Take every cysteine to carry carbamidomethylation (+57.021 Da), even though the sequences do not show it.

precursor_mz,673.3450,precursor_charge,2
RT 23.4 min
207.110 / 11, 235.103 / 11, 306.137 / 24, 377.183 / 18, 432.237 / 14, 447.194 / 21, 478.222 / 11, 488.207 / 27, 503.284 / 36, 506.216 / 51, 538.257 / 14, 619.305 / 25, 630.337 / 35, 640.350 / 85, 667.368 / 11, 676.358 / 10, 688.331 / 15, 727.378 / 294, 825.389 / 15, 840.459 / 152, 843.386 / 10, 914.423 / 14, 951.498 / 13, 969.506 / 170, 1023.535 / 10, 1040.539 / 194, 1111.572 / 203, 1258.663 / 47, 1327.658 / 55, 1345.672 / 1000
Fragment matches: 503.284 (y5), 640.350 (y6 +H), 727.378 (y7 +S), 840.459 (y8 +I), 969.506 (y9 +E), 1040.539 (y10 +A), 1111.572 (y11 +A), 1258.663 (y12 +F), 235.103 (b2 +SF), 306.137 (b3 +A), 377.183 (b4 +A), 506.216 (b5 +E), 619.305 (b6 +I), 843.386 (b8 +SH), 914.423 (b9 +A), 951.498 (y9-18), 1023.535 (y10-17), 488.207 (b5-18), 688.331 (b7-18), 825.389 (b8-18), 207.110 (a2), 478.222 (a5), 1345.672 (parent)
Best candidate: SFAAEISHAVSAR (0.99)
Modified residues: none
Elemental formula: C58H92N18O19
Bonds covered: 9 of 12
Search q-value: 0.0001
Measured neutral mass: 1344.675 Da
Cleavage: one end was not made by the enzyme
Order not shown by the fragments: V10-R13

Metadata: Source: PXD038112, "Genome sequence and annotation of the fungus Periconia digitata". Species of origin: Periconia digitata. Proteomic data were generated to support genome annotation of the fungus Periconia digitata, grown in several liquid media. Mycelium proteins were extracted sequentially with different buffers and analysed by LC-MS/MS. Sample conditions: strain: Y3 (CNCM I-4278); material: mycelium. Cleaved with trypsin. MS used: timsTOF Pro.